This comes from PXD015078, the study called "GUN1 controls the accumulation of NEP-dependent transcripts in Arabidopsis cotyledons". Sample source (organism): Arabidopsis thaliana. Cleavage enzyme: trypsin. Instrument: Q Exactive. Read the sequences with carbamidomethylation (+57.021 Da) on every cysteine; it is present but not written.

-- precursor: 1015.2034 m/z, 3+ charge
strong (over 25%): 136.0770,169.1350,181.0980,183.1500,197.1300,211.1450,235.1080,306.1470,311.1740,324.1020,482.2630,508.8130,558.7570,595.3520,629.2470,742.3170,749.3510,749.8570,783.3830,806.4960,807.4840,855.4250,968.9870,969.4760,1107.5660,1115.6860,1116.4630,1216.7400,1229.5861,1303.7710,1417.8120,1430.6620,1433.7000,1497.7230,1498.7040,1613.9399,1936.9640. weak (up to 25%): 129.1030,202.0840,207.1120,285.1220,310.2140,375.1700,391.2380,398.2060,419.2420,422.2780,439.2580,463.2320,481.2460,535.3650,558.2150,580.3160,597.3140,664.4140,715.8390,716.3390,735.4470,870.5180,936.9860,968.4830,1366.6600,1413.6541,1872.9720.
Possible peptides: {"YCPHALINM(ox)ISNPVNSTVPIAAEIFKK": "confident, 99%"}
Mods: oxidation on M9
Chemical formula: C137H219N35O39S2
Explained intensity: 53%
Backbone bonds with an ion: 17 of 26
Precursor neutral mass: 3042.588 Da
Order not fixed by the main ion series: Y1-C2, P3-H4, S11-N12, P13-V14, P19-A21, F25-K27
Ions assigned: y1-H2O (129.1030) | imm Y (136.0770) | int VPI (310.2140) | int NPV (311.1740) | b2 (324.1020) | int INM(ox) (375.1700) | int SNPV (398.2060) | int PHAL (419.2420) | y3 (422.2780) | int PIAAE (482.2630) | y9++ (508.8130) | y4 (535.3650) | b4 (558.2150) | b9++ (558.7570) | int PIAAEI (595.3520) | b5 (629.2470) | y5 (664.4140) | b12++ (715.8390) | b12++ 13C (716.3390) | y6 (735.4470) | y15++ (807.4840) | b7 (855.4250) | b8 (969.4760) | y10 (1115.6860) | y11 (1216.7400) | b10 (1229.5861) | y12 (1303.7710) | b12-CH4SO (1366.6600) | b12-NH3 (1413.6541) | y13 (1417.8120) | b12 (1430.6620) | y15 (1613.9399)